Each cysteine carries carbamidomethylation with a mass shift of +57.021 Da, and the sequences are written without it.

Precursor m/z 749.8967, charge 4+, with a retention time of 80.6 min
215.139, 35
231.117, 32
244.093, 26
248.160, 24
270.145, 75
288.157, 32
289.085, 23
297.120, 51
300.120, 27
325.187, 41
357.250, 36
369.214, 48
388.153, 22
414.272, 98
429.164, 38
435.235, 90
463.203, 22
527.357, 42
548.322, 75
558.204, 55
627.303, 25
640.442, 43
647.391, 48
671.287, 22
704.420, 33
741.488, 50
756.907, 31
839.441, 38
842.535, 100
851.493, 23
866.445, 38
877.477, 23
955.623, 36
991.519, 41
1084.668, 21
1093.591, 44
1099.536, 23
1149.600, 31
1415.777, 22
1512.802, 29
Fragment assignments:
y3+: 357.250
y4+: 414.272
y5+: 527.357
y6+: 640.442
y7+: 741.488
y8+: 842.535
y9+: 955.623
y10+: 1084.668
y13+: 1415.777
y14+: 1512.802
y14++: 756.907
b3+: 288.157
b3-H2O+: 270.145
b4-H2O+: 369.214
int. LT: 215.139
int. NE: 244.093
int. PSD: 300.120
int. PVQ: 325.187
int. PSDE: 429.164
int. PSDEE: 558.204
int. PSDEEL: 671.287
Hits:
- TVSVPVQLNENAMTPSDEELTTLLGPLK (strong)
PTMs: none; Calculated monoisotopic mass: 2995.5424 Da; Precursor error: +5.1 ppm; Explained intensity: 56%; Precursor neutral mass: 2995.558 Da; Stretches of unproven order: T1-S3, V4-T14, S16-E18, P26-K28

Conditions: The runs appear to be proteomic (1 µg total) injections of what may be sand samples, possibly extracted with acetic acid. They fall into two groups (e1 and e2) with three runs each. Digestion enzyme: trypsin. The method of fragmentation was HCD.